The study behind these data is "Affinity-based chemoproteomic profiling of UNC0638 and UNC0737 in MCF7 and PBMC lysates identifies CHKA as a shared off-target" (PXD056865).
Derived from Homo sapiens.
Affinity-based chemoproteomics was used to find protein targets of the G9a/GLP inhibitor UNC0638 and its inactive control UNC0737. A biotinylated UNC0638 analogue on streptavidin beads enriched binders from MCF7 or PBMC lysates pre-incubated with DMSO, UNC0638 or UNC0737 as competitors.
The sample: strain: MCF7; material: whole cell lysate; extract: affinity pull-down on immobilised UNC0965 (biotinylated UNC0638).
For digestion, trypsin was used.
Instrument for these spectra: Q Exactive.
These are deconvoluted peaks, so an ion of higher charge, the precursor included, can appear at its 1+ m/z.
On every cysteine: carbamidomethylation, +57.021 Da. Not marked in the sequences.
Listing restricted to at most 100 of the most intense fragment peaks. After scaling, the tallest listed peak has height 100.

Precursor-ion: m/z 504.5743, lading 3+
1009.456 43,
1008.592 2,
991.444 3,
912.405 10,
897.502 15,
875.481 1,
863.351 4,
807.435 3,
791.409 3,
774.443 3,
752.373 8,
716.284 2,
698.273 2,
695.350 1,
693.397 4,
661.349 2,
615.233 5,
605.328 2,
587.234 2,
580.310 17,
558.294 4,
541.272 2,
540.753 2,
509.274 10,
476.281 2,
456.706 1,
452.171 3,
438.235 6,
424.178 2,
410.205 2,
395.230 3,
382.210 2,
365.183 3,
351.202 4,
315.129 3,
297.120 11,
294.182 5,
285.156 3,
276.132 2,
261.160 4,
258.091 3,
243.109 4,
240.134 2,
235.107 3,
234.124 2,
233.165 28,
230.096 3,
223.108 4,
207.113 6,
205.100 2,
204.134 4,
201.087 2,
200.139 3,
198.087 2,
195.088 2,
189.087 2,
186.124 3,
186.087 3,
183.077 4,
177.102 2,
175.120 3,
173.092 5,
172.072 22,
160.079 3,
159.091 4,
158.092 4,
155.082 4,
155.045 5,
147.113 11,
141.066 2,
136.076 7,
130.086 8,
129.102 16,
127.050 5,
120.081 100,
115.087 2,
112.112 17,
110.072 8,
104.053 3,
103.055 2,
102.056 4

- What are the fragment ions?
  147.113: y1
294.182: y2
395.230: y3
558.294: y4
695.350: y5
752.373: y6
912.405: y7
456.706: y7^2
1009.456: y8
540.753: y9^2
261.160: b2
129.102: y1-H2O
130.086: y1-NH3
541.272: y4-NH3
991.444: y8-H2O
233.165: a2
158.092: internal NA-CO
172.072: internal GN
186.087: internal NA
195.088: internal GH
230.096: internal PC-CO
243.109: internal GNA
258.091: internal PC
285.156: internal LGN
452.171: internal PCGH
615.233: internal PCGHY
716.284: internal PCGHYT
110.072: immonium H
120.081: immonium F
136.076: immonium Y

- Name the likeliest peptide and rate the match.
  FLGNAPCGHYTFK (confident, 99%)

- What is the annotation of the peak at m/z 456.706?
  m/z 456.706 is identified as y7^2, representing the last 7 residues (CGHYTFK), charge 2+.

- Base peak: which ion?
  m/z 120.081 is assigned as immonium F, that is, the immonium ion of phenylalanine.

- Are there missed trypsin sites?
  None present.